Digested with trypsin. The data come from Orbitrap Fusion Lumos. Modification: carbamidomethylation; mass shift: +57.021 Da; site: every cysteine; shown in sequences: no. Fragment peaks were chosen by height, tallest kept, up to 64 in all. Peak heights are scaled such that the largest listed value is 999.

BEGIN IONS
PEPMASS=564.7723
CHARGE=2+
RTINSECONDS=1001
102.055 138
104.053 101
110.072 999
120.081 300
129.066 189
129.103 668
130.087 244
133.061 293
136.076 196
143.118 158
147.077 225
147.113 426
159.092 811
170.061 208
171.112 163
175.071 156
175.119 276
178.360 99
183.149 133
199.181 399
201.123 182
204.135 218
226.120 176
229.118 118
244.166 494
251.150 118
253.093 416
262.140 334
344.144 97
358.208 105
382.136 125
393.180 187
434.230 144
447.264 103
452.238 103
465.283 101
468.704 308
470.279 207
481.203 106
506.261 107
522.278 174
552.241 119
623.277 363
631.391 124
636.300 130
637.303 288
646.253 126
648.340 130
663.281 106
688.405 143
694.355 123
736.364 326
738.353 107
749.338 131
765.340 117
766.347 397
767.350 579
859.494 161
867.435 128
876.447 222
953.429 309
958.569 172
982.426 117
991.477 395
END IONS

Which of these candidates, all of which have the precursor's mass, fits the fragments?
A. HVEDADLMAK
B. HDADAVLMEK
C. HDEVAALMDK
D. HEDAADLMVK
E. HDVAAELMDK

C, which is HDEVAALMDK.

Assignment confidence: high, 99%
Peaks accounted for: 102.055 (imm E), 104.053 (imm M), 110.072 (imm H), 129.103 (y1-18), 130.087 (y1-17), 147.113 (y1), 253.093 (b2), 262.140 (y2), 344.144 (DEV internal), 382.136 (b3), 393.180 (y3), 481.203 (b4), 506.261 (y4), 552.241 (b5), 623.277 (b6), 648.340 (y6), 736.364 (b7), 876.447 (y8), 982.426 (b9), 991.477 (y9)